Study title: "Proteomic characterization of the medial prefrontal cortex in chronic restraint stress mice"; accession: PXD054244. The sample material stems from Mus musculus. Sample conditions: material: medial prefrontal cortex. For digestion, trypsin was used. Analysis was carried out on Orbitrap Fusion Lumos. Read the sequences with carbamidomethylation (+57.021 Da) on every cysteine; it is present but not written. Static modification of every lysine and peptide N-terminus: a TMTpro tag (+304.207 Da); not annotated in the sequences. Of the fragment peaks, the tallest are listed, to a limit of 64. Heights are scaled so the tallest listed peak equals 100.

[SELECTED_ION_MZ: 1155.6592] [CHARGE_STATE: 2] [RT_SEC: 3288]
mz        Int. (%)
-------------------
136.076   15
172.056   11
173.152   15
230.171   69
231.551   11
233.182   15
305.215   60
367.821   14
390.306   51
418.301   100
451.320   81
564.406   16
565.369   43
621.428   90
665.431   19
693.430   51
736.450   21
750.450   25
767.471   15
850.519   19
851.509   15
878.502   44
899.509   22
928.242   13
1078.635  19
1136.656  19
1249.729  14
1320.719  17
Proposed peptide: LFQGQLSGLYYDGLK (confidence 99%)
Mods: only the fixed ones; Molecular formula: C96[13C]14H170N20[15N]4O29; Theoretical neutral mass: 2309.2917 Da; Precursor error: +5.3 ppm; Explained intensity: 75%; Backbone bonds with an ion: 11 of 14; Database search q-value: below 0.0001; Neutral mass: 2309.304 Da
Labelled peaks: 136.076 Y immonium, 305.215 intact tag, 390.306 a1, 418.301 b1, 451.320 y1, 564.406 y2, 565.369 b2, 621.428 y3, 665.431 a3, 693.430 b3, 736.450 y4, 750.450 b4, 850.519 a5, 878.502 b5, 899.509 y5, 1078.635 b7